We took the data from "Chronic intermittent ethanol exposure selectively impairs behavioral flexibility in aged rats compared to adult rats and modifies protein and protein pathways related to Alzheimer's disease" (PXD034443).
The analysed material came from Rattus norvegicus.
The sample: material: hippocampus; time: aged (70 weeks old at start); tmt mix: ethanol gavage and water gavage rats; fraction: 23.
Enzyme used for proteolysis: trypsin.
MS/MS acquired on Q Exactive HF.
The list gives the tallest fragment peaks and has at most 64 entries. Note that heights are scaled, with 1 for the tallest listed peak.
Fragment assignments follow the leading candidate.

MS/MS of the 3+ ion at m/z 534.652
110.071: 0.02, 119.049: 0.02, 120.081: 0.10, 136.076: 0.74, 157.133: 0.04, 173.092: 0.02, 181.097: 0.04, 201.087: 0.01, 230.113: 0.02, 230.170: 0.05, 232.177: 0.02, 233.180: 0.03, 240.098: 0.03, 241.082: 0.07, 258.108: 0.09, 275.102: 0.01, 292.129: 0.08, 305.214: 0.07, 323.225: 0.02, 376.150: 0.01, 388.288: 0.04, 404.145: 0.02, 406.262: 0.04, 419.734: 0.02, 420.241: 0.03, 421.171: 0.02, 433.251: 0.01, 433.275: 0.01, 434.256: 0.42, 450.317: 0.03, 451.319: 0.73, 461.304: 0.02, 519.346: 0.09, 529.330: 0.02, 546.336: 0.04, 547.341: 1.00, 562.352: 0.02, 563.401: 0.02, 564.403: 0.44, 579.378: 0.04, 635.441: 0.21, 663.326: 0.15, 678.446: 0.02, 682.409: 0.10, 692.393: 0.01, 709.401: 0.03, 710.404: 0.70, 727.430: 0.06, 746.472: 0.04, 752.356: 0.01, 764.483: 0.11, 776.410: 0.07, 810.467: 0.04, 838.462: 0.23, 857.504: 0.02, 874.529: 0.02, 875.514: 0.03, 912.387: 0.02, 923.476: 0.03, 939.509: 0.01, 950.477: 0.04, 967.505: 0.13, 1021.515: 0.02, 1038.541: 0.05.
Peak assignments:
* 451.319 = y1 +K(tmtpro)
* 564.403 = y2 +L
* 635.441 = y3 +A
* 764.483 = y4 +E
* 434.256 = b1 +(tmtpro)-E
* 547.341 = b2 +I
* 710.404 = b3 +Y
* 838.462 = b4 +Q
* 967.505 = b5 +E
* 1038.541 = b6 +A
* 746.472 = y4-18
* 874.529 = y5-18
* 875.514 = y5-17
* 529.330 = b2-18
* 692.393 = b3-18
* 950.477 = b5-17
* 1021.515 = b6-17
* 406.262 = a1
* 519.346 = a2
* 682.409 = a3
* 810.467 = a4
* 939.509 = a5
* 173.092 = int(EA-28)
* 201.087 = int(EA)
* 230.113 = int(QE-28)
* 240.098 = int(QE-18)
* 258.108 = int(QE)
* 292.129 = int(YQ)
* 421.171 = int(YQE)
* 136.076 = immonium Y
* 305.214 = tag ion
Candidate: (tmtpro)-EIYQEALK(tmtpro), confident, 99%
Chemical formula: C61[13C]14H122N12[15N]4O21
Calculated monoisotopic mass: 1600.9322 Da
Bond coverage: 7 of 7
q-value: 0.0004
Measured neutral mass: 1600.934 Da
Order not shown by the fragments: none
Probably mixed in: (tmtpro)-DQDIFVQK(tmtpro), 3+, precursor 534.31. Ions: y2 579.378, b3 663.326, y3 678.446, b4 776.410, b5 923.476